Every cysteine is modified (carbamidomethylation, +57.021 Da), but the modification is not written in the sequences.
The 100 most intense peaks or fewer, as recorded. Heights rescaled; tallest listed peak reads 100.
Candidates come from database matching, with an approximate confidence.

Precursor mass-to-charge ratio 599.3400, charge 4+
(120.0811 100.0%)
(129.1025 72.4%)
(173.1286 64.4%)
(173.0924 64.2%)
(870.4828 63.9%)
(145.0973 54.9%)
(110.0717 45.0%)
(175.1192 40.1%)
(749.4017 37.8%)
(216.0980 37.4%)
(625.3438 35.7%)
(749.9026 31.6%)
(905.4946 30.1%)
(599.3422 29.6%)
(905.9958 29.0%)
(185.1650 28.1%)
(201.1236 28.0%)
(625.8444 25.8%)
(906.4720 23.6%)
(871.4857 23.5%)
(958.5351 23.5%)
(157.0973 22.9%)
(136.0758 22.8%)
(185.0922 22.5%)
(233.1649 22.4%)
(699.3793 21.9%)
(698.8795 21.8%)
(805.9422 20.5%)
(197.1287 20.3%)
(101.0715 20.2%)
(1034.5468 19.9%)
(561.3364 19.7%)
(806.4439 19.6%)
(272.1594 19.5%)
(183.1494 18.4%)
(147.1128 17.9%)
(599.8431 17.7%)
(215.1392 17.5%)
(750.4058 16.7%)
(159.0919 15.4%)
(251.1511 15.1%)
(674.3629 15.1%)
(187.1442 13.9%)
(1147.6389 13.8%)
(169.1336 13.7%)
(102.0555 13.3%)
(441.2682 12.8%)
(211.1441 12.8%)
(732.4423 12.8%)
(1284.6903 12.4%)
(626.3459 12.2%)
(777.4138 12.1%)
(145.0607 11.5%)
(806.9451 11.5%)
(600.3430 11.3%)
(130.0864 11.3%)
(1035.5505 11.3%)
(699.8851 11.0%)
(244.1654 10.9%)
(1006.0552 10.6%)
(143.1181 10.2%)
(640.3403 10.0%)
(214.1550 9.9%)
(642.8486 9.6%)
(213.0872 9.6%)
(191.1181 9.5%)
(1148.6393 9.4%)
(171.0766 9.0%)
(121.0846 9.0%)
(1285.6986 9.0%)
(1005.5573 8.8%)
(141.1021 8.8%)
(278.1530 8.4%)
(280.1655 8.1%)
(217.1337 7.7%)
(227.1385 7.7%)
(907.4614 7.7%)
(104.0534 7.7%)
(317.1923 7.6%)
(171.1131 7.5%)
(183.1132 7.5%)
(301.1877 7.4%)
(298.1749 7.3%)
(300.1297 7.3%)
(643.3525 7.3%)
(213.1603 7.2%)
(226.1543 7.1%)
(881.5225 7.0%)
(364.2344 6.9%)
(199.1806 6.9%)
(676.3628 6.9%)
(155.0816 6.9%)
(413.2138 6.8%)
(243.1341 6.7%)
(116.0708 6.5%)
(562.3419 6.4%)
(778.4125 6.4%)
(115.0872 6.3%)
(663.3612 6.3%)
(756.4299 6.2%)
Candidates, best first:
1. TAVISIGNQLLHLKETDTATLR [99%]
Modifications: none
Calculated mass: 2393.3278 Da
Precursor error: +1.3 ppm
Source protein: Nesprin-2 (SYNE2, Q8WXH0)
Observed mass: 2393.331 Da
Assigned peaks: 173.0924 is b(2); 145.0973 is a(2); 110.0717 is immonium H; 175.1192 is y(1); 905.4946 is y(16)++; 599.3422 is prec++++; 905.9958 is y(16)++ isotope; 101.0715 is immonium Q; 1034.5468 is y(9); 561.3364 is y(5); 272.1594 is b(3); 1147.6389 is y(10); 102.0555 is immonium E; 1284.6903 is y(11); 777.4138 is y(7); 1035.5505 is y(9) isotope; 244.1654 is a(3); 1006.0552 is y(18)++ isotope; 642.8486 is y(11)++; 1148.6393 is y(10) isotope; 1285.6986 is y(11) isotope; 1005.5573 is y(18)++; 300.1297 is GNQ internal; 643.3525 is y(11)++ isotope; 364.2344 is LLH internal; 676.3628 is y(6); 155.0816 is b(2)-H2O; 413.2138 is IGNQ internal; 562.3419 is y(5) isotope; 778.4125 is y(7) isotope; 756.4299 is b(8)

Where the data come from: The sample analysed here came from Homo sapiens. Sample details: material: peripheral blood mononuclear cells; treatment: inflammatory stimulation; extract: nuclear proteins; method: Q Exactive LC-MS/MS. Digestion: trypsin. Spectra were acquired by HCD fragmentation.